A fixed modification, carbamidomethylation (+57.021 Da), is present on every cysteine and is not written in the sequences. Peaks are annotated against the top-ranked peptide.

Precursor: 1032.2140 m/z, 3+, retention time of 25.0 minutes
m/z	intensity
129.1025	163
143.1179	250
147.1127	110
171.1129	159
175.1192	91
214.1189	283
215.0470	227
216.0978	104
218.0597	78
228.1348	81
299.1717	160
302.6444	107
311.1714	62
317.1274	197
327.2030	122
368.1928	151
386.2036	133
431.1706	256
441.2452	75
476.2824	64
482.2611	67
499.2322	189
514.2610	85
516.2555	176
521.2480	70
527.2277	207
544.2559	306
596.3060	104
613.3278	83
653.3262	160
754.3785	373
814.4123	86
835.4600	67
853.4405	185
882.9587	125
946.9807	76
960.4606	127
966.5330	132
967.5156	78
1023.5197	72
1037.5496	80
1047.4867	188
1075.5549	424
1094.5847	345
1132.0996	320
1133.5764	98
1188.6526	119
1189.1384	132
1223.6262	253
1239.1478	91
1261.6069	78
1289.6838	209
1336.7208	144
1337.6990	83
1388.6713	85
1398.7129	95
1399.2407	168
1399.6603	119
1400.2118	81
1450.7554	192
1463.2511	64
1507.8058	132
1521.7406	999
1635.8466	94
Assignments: 1075.5549 y22^2+; 1132.0996 y23^2+; 143.1179 a2; 1289.6838 y26^2+; 499.2322 b5-H2O; 129.1025 y1-H2O; 299.1717 b3; 171.1129 b2; 368.1928 b4-H2O; 386.2036 b4; 1507.8058 y15; 882.9587 y18^2+; 1188.6526 y24^2+; 147.1127 y1; 1398.7129 y28^2+; 1239.1478 y25^2+; 814.4123 b8-H2O; 946.9807 y19^2+; 1023.5197 y21-NH3^2+; 835.4600 y8; 476.2824 y5
Top hit: AVQSMTTLISGLQGEAPSGFAGRPYVGGSKK [fairly high, 90%]
Modified residues: none; Chemical formula: C135H220N38O43S; Calculated mass: 3093.5917 Da; Error: +9.2 ppm; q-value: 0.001; From protein: Beta-glucosidase (LOC100822901, I1GNA2); Location: 191-221; Organism: Brachypodium distachyon; Observed mass: 3093.620 Da; Order not fixed by the main ion series: A1-V2, S10-L12, G14-A16, P17-R23, P24-V26, G27-K30
Probably mixed in: VNLTNANLEGALVTGNTSFK (2+), giving 214.1189 b2; 327.2030 b3; 482.2611 y4; 596.3060 y5; 613.3278 b6; 653.3262 y6; 754.3785 y7; 853.4405 y8; 1094.5847 y11; 1223.6262 y12; 1450.7554 y14

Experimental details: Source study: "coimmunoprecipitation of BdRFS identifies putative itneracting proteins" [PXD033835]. Organism: Brachypodium distachyon. Sample conditions: material: leaf; health: healthy; extract: co-immunoprecipitation eluate, in-gel trypsin digest. Proteins were proteolysed with trypsin. Instrument = Q Exactive HF; fragmentation = HCD.